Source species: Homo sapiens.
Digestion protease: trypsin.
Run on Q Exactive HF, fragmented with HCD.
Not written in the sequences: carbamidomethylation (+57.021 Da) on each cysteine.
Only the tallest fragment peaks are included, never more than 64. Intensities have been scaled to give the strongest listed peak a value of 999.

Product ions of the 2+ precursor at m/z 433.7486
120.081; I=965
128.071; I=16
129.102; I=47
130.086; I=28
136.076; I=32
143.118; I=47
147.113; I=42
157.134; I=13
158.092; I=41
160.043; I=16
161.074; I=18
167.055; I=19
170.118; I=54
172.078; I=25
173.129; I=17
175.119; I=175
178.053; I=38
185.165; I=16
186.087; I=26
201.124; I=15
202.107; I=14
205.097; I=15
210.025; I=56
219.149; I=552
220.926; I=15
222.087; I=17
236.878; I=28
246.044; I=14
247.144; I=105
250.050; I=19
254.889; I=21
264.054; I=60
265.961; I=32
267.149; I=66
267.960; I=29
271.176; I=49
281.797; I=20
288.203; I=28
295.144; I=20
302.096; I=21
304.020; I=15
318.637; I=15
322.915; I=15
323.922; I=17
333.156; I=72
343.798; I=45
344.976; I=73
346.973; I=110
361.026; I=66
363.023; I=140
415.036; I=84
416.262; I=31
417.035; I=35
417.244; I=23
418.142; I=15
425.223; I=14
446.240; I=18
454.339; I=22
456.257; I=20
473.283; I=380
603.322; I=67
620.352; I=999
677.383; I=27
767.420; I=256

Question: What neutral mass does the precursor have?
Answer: The m/z less the proton mass (1.00728), all multiplied by 2, is 865.483 Da.

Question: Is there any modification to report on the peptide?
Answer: Negative.

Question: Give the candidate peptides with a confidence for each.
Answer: VFFGQLR [0.99]

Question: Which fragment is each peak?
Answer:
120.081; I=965 [imm F]
128.071; I=16 [?]
129.102; I=47 [?]
130.086; I=28 [?]
136.076; I=32 [?]
143.118; I=47 [?]
147.113; I=42 [?]
157.134; I=13 [?]
158.092; I=41 [y1-NH3]
160.043; I=16 [?]
161.074; I=18 [?]
167.055; I=19 [?]
170.118; I=54 [?]
172.078; I=25 [?]
173.129; I=17 [?]
175.119; I=175 [y1]
178.053; I=38 [?]
185.165; I=16 [?]
186.087; I=26 [GQ internal]
201.124; I=15 [?]
202.107; I=14 [?]
205.097; I=15 [FG internal]
210.025; I=56 [?]
219.149; I=552 [a2]
220.926; I=15 [?]
222.087; I=17 [?]
236.878; I=28 [?]
246.044; I=14 [?]
247.144; I=105 [b2]
250.050; I=19 [?]
254.889; I=21 [?]
264.054; I=60 [?]
265.961; I=32 [?]
267.149; I=66 [FF-CO internal]
267.960; I=29 [?]
271.176; I=49 [y2-NH3]
281.797; I=20 [?]
288.203; I=28 [y2]
295.144; I=20 [FF internal]
302.096; I=21 [?]
304.020; I=15 [?]
318.637; I=15 [?]
322.915; I=15 [?]
323.922; I=17 [?]
333.156; I=72 [FGQ internal]
343.798; I=45 [?]
344.976; I=73 [?]
346.973; I=110 [?]
361.026; I=66 [?]
363.023; I=140 [?]
415.036; I=84 [?]
416.262; I=31 [y3]
417.035; I=35 [?]
417.244; I=23 [?]
418.142; I=15 [?]
425.223; I=14 [?]
446.240; I=18 [FGQL internal]
454.339; I=22 [?]
456.257; I=20 [y4-NH3]
473.283; I=380 [y4]
603.322; I=67 [y5-NH3]
620.352; I=999 [y5]
677.383; I=27 [?]
767.420; I=256 [y6]

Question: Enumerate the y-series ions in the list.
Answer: y1, y2, y3, y4, y5 and y6.

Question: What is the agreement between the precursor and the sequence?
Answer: Against the calculated m/z of 433.7478, the error is +1.9 ppm.

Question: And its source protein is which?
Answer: E3 ubiquitin-protein ligase synoviolin (SYVN1, Q86TM6), residues 64 to 70.